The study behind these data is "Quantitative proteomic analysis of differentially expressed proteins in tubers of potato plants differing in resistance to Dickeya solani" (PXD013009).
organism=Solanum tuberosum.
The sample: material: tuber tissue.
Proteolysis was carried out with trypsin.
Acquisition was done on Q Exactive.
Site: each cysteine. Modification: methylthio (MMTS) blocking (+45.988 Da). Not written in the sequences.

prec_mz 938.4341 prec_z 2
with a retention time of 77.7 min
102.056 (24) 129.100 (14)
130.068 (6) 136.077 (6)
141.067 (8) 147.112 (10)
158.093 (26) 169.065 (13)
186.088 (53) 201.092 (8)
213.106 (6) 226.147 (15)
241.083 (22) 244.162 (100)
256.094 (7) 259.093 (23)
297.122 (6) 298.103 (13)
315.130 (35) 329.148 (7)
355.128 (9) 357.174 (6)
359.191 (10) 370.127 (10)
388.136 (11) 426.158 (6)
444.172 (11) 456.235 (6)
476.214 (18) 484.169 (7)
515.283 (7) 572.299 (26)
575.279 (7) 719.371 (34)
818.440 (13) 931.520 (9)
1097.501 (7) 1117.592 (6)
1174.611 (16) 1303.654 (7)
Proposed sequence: NAEEEEGGELVFGGVDPK, very high, 99%
Mods: none; Molecular formula: C80H122N20O32; Calculated mass: 1874.8534 Da; Intensity explained: 77%; Observed mass: 1874.854 Da
Interpreted peaks:
ion	m/z
y1	147.112
y2	244.162
y3	359.191
y5	515.283
y6	572.299
y7	719.371
y8	818.440
y9	931.520
y11	1117.592
y12	1174.611
y13	1303.654
b2	186.088
b3	315.130
b4	444.172
b3-H2O	297.122
b3-NH3	298.103
b4-H2O	426.158
a2	158.093
int. EE-H2O	241.083
int. EE	259.093
int. GGEL	357.174
int. EEE-H2O	370.127
int. EEE	388.136
imm E	102.056